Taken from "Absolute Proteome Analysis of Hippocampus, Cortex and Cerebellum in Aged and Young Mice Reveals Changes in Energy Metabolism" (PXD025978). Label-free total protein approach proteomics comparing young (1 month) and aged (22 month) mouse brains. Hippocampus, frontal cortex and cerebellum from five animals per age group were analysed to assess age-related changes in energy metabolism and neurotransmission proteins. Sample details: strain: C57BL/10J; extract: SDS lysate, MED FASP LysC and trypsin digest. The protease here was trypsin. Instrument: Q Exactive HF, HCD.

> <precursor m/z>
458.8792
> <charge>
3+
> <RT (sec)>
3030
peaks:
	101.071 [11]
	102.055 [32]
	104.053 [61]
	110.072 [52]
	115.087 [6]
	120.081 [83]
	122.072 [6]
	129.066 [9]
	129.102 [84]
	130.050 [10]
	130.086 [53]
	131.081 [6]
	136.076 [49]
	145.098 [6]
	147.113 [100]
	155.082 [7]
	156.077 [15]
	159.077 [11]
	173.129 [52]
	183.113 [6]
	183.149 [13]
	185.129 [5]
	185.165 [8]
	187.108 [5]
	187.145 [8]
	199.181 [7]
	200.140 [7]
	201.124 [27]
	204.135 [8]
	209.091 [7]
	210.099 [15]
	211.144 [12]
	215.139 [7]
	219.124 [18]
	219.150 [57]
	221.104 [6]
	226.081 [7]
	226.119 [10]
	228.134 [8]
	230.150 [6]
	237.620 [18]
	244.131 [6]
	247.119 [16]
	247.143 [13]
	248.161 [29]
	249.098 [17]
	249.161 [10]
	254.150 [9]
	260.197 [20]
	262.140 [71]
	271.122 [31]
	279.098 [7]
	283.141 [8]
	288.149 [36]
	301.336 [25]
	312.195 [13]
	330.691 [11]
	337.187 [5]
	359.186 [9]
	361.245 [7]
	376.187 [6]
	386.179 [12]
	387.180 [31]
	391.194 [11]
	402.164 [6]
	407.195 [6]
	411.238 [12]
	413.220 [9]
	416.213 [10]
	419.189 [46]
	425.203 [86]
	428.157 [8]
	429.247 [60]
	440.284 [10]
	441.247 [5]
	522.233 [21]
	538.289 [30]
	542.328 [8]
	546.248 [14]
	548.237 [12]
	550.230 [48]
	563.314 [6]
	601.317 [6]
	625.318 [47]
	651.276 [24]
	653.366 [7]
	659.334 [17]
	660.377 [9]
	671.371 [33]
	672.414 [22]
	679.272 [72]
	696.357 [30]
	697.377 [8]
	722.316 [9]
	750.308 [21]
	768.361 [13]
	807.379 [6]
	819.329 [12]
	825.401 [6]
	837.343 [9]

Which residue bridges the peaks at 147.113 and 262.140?
The distance between the peaks is 115.027, which fits the residue mass of aspartate (D), 115.027.

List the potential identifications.
MRMMEASLYDK
Estimated probability: 0.99

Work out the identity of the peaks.
* 102.06 = imm. E
* 104.05 = imm. M
* 129.10 = y1-H2O
* 130.09 = y1-NH3
* 131.08 = int(AS-CO)
* 136.08 = imm. Y
* 147.11 = y1
* 159.08 = int(AS)
* 173.13 = int(SL-CO)
* 183.11 = int(SL-H2O)
* 201.12 = int(SL)
* 210.10 = b3^2+
* 244.13 = y2-H2O
* 262.14 = y2
* 271.12 = b2-NH3
* 279.10 = int(YD)
* 288.15 = b2
* 391.19 = a3
* 402.16 = b3-NH3
* 407.20 = y3-H2O
* 419.19 = b3
* 425.20 = y3
* 522.23 = a4
* 538.29 = y4
* 550.23 = b4
* 625.32 = y5
* 651.28 = a5
* 679.27 = b5
* 696.36 = y6
* 722.32 = a6
* 750.31 = b6
* 819.33 = b7-H2O
* 825.40 = y7
* 837.34 = b7
Another precursor seems to contribute: FVEIPGQK (2+, m/z 459.26): b2 247.14, b3 376.19, y4 429.25, y5 542.33, y6 671.37